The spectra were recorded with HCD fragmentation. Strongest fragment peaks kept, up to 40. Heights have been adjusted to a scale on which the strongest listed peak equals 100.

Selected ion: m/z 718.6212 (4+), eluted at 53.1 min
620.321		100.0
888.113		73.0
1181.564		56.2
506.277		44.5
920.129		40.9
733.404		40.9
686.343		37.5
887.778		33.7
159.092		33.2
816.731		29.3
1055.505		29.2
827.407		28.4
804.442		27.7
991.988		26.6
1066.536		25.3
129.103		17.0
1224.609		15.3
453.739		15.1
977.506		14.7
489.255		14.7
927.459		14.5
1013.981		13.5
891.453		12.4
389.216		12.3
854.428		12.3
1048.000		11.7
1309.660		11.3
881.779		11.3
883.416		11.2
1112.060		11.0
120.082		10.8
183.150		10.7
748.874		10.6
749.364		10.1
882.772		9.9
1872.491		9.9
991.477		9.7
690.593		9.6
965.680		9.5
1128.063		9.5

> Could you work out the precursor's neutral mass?
Take the m/z, subtract 1.00728, multiply what remains by 4, and you get 2870.456 Da.

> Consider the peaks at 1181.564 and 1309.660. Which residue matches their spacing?
The difference is 128.096, which corresponds to lysine (K), residue mass 128.095.

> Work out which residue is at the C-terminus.
Arginine, written R.

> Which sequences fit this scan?
1. LPTLSHIQEAQSAWKDDFALNSMLR 99%

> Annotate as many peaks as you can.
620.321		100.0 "y5+"
888.113		73.0 "y23+++ 13C"
1181.564		56.2 "y10+"
506.277		44.5 "y4+"
920.129		40.9 "y24+++"
733.404		40.9 "y6+"
686.343		37.5 "?"
887.778		33.7 "y23+++"
159.092		33.2 "imm(W)"
816.731		29.3 "?"
1055.505		29.2 "y18++"
827.407		28.4 "y14++"
804.442		27.7 "y7+"
991.988		26.6 "?"
1066.536		25.3 "y9+"
129.103		17.0 "?"
1224.609		15.3 "?"
453.739		15.1 "?"
977.506		14.7 "?"
489.255		14.7 "y4-NH3+"
927.459		14.5 "?"
1013.981		13.5 "?"
891.453		12.4 "?"
389.216		12.3 "?"
854.428		12.3 "?"
1048.000		11.7 "?"
1309.660		11.3 "y11+"
881.779		11.3 "?"
883.416		11.2 "?"
1112.060		11.0 "y19++"
120.082		10.8 "imm(F)"
183.150		10.7 "a2+"
748.874		10.6 "?"
749.364		10.1 "?"
882.772		9.9 "?"
1872.491		9.9 "?"
991.477		9.7 "y17++"
690.593		9.6 "?"
965.680		9.5 "?"
1128.063		9.5 "?"

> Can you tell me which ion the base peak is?
Peak m/z 620.321 -> y5+: the last 5 residues (NSMLR), charge 1+.

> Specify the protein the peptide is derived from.
Probable splicing factor YJU2B (YJU2B, P13994), residues 163 to 187.